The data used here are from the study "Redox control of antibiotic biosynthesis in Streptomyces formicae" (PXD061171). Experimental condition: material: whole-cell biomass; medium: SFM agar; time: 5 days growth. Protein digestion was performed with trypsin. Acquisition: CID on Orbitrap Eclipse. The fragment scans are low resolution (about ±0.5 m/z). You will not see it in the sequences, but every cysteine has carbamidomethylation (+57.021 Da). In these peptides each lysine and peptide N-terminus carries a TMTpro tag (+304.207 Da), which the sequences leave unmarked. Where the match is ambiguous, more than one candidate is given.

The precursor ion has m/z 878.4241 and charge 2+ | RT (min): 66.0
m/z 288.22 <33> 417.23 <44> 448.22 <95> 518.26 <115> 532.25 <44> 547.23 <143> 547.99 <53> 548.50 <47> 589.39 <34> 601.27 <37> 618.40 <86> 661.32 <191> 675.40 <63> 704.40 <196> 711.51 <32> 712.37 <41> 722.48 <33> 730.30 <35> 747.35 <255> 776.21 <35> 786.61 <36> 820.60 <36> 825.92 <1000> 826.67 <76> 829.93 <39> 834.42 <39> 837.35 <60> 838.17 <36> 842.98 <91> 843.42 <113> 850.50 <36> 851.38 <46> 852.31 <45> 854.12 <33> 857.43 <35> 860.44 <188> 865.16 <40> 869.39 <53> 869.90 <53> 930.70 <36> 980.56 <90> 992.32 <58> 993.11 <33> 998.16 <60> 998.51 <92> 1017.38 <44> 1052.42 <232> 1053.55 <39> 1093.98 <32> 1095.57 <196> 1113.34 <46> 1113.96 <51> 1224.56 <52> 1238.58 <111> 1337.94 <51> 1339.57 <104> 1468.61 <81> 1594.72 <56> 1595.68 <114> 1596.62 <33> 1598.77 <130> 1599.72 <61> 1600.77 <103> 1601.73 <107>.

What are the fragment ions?
y2 +LR: 288.22
y3 +E: 417.23
y4 +D: 532.25
y5 +E: 661.32
y6 +D: 776.21
y8 +FE: 1052.42
y10 +AD: 1238.58
b2 +NV: 518.26
b3 +A: 589.39
b4 +D: 704.40
b5 +F: 851.38
b6 +E: 980.56
b7 +D: 1095.57
b8 +E: 1224.56
b9 +D: 1339.57
b10 +E: 1468.61
b5-17: 834.42
parent-18^2: 869.39
y8 isotope: 1053.55

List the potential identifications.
{"NVADFEDEDELR": "almost certain, 99%"}

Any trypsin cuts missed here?
No.